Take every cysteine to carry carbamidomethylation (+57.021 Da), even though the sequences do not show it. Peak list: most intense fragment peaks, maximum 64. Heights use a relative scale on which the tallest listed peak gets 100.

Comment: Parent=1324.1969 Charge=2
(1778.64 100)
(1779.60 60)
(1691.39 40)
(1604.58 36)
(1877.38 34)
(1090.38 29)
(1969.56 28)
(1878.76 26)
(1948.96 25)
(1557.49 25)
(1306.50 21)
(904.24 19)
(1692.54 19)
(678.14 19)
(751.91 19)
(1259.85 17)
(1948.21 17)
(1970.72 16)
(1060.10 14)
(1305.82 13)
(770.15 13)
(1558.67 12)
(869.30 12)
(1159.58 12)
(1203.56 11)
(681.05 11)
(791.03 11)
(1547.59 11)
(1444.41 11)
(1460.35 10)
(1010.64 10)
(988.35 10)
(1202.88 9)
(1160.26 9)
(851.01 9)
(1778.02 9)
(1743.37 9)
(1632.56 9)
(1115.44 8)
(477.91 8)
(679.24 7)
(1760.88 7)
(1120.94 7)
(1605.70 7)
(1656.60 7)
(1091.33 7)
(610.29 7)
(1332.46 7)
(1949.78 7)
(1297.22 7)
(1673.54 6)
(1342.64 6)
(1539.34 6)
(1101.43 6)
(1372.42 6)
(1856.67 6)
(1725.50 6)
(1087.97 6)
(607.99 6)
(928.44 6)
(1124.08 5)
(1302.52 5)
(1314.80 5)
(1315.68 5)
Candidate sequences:
* ESIAQVAAVSSGSKEIGELIAEAMEK, probability 99%
Calculated mass: 2646.3422 Da
Precursor mass error: +14.0 ppm
Cleavages seen: 20 of 25
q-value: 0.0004
Protein match: Chaperonin GroEL (groEL, A0A2T5I8C0)
Protein's organism: Trichococcus patagoniensis
Observed mass: 2646.379 Da
Fragment ions:
477.91  y(4)
610.29  b(6)-H2O
678.14  y(6)
679.24  y(6) iso1
681.05  b(7)-H2O
770.15  b(8)
791.03  y(7)
869.30  b(9)
904.24  y(8)
928.44  a(10)
1010.64  y(20)^2
1060.10  y(21)^2
1090.38  y(10)
1091.33  y(10) iso1
1120.94  b(23)^2
1124.08  y(22)^2
1159.58  y(23)^2
1203.56  y(11)
1259.85  y(25)^2
1332.46  y(12)
1444.41  b(15)
1460.35  y(13)
1547.59  y(14)
1557.49  b(16)
1558.67  b(16) iso1
1604.58  y(15)
1605.70  y(15) iso1
1673.54  y(16)-H2O
1691.39  y(16)
1692.54  y(16) iso1
1725.50  b(18)-H2O
1778.64  y(17)
1779.60  y(17) iso1
1856.67  b(19)
1948.96  y(19)
1949.78  y(19) iso1

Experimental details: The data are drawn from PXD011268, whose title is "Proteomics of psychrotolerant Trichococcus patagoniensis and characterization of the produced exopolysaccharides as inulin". Biological source: Trichococcus patagoniensis. Recorded for this sample: strain: DSM 18806T; material: cells; treatment: growth at 0 °C; extract: French press lysate, in-gel tryptic digest; fraction: gel slice b. The proteins underwent trypsin digestion. Note that the data were acquired on LTQ Orbitrap with CID fragmentation. The fragment scans are low resolution (about ±0.5 m/z).